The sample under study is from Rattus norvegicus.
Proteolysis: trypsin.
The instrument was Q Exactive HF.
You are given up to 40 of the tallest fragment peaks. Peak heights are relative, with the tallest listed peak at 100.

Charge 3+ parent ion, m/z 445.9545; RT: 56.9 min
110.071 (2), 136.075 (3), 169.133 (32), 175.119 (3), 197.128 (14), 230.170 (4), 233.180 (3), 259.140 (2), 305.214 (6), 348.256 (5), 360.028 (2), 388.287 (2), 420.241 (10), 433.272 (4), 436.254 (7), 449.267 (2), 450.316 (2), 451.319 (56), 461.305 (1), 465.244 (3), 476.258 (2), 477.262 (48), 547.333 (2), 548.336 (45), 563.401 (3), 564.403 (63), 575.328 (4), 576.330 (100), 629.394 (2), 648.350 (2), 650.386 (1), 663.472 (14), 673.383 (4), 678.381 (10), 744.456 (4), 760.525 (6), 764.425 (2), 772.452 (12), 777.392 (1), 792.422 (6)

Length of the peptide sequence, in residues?
Residue count: 7.

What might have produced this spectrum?
[TMTpro]-DGVPVIK[TMTpro]
Conf.: 99%
Other candidates: -

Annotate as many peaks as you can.
- b(3), 576.330
- y(2), 564.403
- y(1), 451.319
- b(2), 477.262
- a(3), 548.336
- internal-VP-CO, 169.133
- internal-VP, 197.128
- y(3), 663.472
- b(5), 772.452
- b(1), 420.241
- y(4), 760.525
- intact tag, 305.214
- b(4), 673.383
- a(5), 744.456
- a(2), 449.267

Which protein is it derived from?
Ragulator complex protein LAMTOR3 (Lamtor3, Q5U204), residues 28 to 34.

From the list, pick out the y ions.
y1, y2, y3 and y4.